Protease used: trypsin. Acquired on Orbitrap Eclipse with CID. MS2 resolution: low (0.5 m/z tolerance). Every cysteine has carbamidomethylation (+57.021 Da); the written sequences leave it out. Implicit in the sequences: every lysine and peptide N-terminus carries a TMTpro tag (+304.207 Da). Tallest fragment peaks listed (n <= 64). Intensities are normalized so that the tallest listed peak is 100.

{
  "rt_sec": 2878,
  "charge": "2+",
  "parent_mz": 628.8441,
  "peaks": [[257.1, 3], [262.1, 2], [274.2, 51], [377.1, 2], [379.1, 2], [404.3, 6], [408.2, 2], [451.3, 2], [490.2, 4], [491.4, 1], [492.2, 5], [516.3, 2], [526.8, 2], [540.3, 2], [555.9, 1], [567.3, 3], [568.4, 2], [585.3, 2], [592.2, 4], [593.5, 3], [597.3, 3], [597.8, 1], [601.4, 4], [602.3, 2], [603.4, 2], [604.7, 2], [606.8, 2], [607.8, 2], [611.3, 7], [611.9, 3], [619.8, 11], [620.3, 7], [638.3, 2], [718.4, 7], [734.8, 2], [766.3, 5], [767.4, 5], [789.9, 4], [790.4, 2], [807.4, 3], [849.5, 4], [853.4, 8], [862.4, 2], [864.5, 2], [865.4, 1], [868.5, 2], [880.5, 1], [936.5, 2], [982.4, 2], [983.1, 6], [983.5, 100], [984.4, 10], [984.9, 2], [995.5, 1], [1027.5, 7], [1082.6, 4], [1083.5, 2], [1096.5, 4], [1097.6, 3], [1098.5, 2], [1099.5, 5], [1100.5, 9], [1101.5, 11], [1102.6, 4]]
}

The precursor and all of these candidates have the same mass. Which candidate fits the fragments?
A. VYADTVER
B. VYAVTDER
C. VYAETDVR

Candidate C: VYAETDVR.

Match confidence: 0.99
Fragment ions:
257.1	y2-NH3
274.2	y2
404.3	b1
490.2	y4
567.3	b2
619.8	prec-H2O++
638.3	b3
767.4	b4
853.4	y7
868.5	b5
983.5	b6
984.4	b6 M+1
1082.6	b7
1083.5	b7 M+1